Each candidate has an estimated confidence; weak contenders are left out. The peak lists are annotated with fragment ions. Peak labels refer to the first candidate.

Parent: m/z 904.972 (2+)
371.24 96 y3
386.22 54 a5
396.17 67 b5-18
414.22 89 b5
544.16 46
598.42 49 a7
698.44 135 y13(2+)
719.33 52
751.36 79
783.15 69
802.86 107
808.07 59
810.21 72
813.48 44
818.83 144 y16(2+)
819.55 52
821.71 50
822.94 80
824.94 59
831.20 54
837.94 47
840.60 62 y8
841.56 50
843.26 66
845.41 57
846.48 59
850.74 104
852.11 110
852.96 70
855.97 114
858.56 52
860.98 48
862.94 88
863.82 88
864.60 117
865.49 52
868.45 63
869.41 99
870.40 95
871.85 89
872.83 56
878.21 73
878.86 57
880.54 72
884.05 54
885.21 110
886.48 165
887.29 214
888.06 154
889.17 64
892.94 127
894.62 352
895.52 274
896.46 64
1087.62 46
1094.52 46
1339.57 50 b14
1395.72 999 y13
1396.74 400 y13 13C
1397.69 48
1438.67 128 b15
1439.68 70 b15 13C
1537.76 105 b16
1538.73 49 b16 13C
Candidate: TAAGIPDDLDGDVVVVPR
ID confidence: fairly confident, 90%
Calculated mass: 1807.9316 Da | Matched intensity: 37% | Bonds covered: 6 of 17 | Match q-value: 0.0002 | Order not fixed by the main ion series: T1-A2, A3-I5, P6-D10, G11-V14, P17-R18

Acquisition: Enzymatic digestion was performed using trypsin. Note that fragmentation was by CID. Low-resolution MS/MS; allow 0.5 m/z on fragment masses.